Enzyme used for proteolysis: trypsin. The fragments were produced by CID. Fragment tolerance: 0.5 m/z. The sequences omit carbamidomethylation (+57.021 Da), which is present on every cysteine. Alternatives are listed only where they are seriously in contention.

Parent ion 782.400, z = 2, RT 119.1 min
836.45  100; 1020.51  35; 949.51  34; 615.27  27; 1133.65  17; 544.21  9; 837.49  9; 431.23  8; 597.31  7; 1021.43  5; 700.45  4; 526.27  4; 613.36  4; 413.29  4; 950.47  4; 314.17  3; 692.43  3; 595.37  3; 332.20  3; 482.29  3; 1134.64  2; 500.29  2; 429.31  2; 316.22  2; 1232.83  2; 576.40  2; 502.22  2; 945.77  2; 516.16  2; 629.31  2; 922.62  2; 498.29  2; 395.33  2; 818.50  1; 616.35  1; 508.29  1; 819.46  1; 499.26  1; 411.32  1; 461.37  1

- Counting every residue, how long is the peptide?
  14 residues in total.

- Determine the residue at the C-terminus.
  Residue: lysine (K).

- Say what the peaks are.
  {"y4": 461.37, "y5": 576.40, "y7": 836.45, "y8": 949.51, "y9": 1020.51, "y10": 1133.65, "y11": 1232.83, "b3": 332.20, "b4": 431.23, "b5": 544.21, "b6": 615.27, "b3-H2O": 314.17, "b4-H2O": 413.29, "b5-H2O": 526.27, "b6-H2O": 597.31, "a7": 700.45, "b6 iso1": 616.35, "y7 iso1": 837.49, "y8 iso1": 950.47, "y9 iso1": 1021.43, "y10 iso1": 1134.64}

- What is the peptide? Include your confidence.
  DSEVIALPYDSLNK
Probability correct: 0.99
Other candidates: none

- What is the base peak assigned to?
  The peak at m/z 836.45 belongs to y7, i.e. the last 7 residues (PYDSLNK), charge 1+.